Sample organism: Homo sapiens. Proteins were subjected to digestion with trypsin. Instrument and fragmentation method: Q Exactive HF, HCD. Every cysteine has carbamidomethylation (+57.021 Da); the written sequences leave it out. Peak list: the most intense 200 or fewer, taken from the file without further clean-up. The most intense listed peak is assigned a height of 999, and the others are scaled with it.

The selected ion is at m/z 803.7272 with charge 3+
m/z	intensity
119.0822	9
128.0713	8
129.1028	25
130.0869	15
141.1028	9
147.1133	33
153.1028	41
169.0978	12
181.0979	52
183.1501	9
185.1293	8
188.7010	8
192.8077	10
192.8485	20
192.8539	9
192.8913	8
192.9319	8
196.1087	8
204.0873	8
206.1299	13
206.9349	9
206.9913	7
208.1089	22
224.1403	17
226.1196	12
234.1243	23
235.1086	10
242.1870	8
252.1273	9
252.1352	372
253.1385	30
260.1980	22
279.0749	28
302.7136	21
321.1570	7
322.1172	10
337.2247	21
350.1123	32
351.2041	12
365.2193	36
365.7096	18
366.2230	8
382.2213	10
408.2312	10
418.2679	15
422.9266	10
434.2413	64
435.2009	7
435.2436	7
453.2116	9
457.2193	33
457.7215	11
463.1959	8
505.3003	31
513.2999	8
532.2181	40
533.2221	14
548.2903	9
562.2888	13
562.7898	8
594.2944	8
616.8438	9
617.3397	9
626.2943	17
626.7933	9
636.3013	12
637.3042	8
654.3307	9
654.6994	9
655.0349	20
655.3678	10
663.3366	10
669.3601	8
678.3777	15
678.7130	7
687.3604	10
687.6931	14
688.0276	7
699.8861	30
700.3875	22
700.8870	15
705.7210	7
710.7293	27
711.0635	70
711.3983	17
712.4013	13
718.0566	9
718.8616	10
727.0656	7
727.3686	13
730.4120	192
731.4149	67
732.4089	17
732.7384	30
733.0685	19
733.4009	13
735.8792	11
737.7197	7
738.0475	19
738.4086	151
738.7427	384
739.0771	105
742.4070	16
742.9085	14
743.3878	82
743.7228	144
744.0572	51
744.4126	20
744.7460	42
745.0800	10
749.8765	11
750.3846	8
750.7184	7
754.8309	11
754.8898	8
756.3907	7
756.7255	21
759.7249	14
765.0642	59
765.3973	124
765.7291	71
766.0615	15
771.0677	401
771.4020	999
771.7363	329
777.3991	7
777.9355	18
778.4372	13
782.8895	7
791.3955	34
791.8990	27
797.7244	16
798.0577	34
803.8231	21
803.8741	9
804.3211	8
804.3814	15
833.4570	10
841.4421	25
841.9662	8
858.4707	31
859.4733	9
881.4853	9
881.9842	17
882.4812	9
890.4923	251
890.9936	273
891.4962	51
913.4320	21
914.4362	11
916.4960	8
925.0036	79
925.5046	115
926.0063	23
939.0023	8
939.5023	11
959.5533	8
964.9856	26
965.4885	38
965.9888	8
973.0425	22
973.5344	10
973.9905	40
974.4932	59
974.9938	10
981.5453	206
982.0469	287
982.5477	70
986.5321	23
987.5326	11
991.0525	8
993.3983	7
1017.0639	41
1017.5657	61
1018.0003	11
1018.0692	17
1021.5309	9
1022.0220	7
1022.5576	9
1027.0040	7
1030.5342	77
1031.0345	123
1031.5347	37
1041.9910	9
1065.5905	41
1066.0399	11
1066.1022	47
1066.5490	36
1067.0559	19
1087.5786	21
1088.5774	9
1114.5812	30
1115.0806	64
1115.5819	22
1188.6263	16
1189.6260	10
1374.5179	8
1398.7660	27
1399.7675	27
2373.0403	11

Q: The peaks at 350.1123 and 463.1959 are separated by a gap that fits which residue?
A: Observed difference: 113.0836. Matching residue: leucine or isoleucine (L/I). Residue mass: 113.0841.

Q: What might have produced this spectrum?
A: T(+79.97)PALS(+79.97)PQRPLTTQQPQSGTLK
Confidence: secure
Alternative assignments: -

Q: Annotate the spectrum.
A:
147.1133 → y1+
260.1980 → y2+
418.2679 → y4+
505.3003 → y5+
730.4120 → y7+
365.7096 → y7++
858.4707 → y8+
986.5321 → y9+
1087.5786 → y10+
1188.6263 → y11+
1398.7660 → y13+
699.8861 → y13++
777.9355 → y14++
841.9662 → y15++
890.4923 → y16++
973.9905 → y17++
1030.5342 → y18++
687.3604 → y18+++
1114.5812 → y20++
743.3878 → y20+++
279.0749 → b2+
350.1123 → b3+
463.1959 → b4+
129.1028 → y1-H2O+
130.0869 → y1-NH3+
242.1870 → y2-H2O+
841.4421 → y8-NH3+
833.4570 → y15-NH3++
881.4853 → y16-H2O++
881.9842 → y16-NH3++
925.0036 → y17-H3PO4++
964.9856 → y17-H2O++
981.5453 → y18-H3PO4++
1021.5309 → y18-H2O++
1017.0639 → y19-H3PO4++
1065.5905 → y20-H3PO4++
181.0979 → b2-H3PO4+
252.1352 → b3-H3PO4+
365.2193 → b4-H3PO4+
532.2181 → b5-H3PO4+
913.4320 → b8-H3PO4+
993.3983 → b8-H2O+
457.2193 → b8-H3PO4++
562.2888 → b10-H3PO4++
663.3366 → b12-H3PO4++
727.3686 → b13-H3PO4++
791.3955 → b14-H3PO4++
322.1172 → a3+
435.2009 → a4+
771.0677 → prec-H3PO4+++
797.7244 → prec-H2O+++
798.0577 → prec-NH3+++
141.1028 → int(PA-CO)
169.0978 → int(PA)
185.1293 → int(AL)
226.1196 → int(PQ)
382.2213 → int(PQR)
669.3601 → int(PLTTQQ)
253.1385 → b3-H3PO4+ iso1
366.2230 → b4-H3PO4+ iso1
457.7215 → b8-H3PO4++ iso1
533.2221 → b5-H3PO4+ iso1
562.7898 → b10-H3PO4++ iso1
687.6931 → y18+++ iso1
688.0276 → y18+++ iso2
700.3875 → y13++ iso1
700.8870 → y13++ iso2
731.4149 → y7+ iso1
743.7228 → y20+++ iso1
744.0572 → y20+++ iso2
771.4020 → prec-H3PO4+++ iso1
771.7363 → prec-H3PO4+++ iso2
778.4372 → y14++ iso1
791.8990 → b14-H3PO4++ iso1
859.4733 → y8+ iso1
882.4812 → y16-NH3++ iso1
890.9936 → y16++ iso1
891.4962 → y16++ iso2
914.4362 → b8-H3PO4+ iso1
925.5046 → y17-H3PO4++ iso1
926.0063 → y17-H3PO4++ iso2
965.4885 → y17-H2O++ iso1
965.9888 → y17-H2O++ iso2
974.4932 → y17++ iso1
974.9938 → y17++ iso2
982.0469 → y18-H3PO4++ iso1
982.5477 → y18-H3PO4++ iso2
987.5326 → y9+ iso1
1017.5657 → y19-H3PO4++ iso1
1018.0692 → y19-H3PO4++ iso2
1031.0345 → y18++ iso1
1031.5347 → y18++ iso2
1088.5774 → y10+ iso1
1115.0806 → y20++ iso1
1115.5819 → y20++ iso2
1189.6260 → y11+ iso1
1399.7675 → y13+ iso1